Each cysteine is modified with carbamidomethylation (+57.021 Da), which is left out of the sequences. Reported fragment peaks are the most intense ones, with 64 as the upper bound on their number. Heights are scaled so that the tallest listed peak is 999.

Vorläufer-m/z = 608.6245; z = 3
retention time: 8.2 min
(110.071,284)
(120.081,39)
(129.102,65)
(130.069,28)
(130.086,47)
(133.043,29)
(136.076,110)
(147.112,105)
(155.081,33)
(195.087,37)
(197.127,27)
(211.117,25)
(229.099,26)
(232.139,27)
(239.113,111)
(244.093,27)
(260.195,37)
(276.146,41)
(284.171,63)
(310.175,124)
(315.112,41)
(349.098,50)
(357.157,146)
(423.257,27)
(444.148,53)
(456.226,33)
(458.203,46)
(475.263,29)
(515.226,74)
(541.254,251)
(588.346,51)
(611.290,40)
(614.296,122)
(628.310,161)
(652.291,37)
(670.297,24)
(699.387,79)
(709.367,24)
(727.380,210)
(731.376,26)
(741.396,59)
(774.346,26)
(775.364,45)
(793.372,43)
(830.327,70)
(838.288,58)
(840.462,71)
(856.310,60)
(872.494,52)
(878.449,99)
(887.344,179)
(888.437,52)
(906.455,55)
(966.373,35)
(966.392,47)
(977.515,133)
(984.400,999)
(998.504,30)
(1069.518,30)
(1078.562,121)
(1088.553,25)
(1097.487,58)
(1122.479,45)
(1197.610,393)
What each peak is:
y1 147.112
y2 284.171
y4 541.254
y5 670.297
y6 830.327
y7 887.344
y8 984.400
y9 1097.487
b2 197.127
b4 456.226
b6 614.296
b7 727.380
b8 840.462
y1-H2O 129.102
y1-NH3 130.086
y5-H2O 652.291
y8-H2O 966.392
b7-H2O 709.367
b10-NH3 977.515
a7 699.387
PG internal 155.081
PM internal 229.099
PGC internal 315.112
PMQ internal 357.157
PMQT internal 458.203
PMQTG internal 515.226
PMQTGI internal 628.310
imm. H 110.071
imm. C(cam) 133.043
Call: VPMQTGILPGCEPCHK
Chance of being right: 0.99
Modified residues: only the fixed ones | Elemental formula: C77H126N22O23S3 | Calculated mass: 1822.8528 Da | Error: -0.6 ppm | Matched intensity: 62% | Cleavages seen: 11 of 15 | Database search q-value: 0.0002 | Precursor neutral mass: 1822.852 Da | Residues whose order the peaks leave open: V1-P2, M3-Q4, T5-G6, P13-C14

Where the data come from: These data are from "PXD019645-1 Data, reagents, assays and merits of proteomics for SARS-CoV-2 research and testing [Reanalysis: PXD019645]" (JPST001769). The protease used was trypsin. Spectra from Orbitrap Fusion Lumos.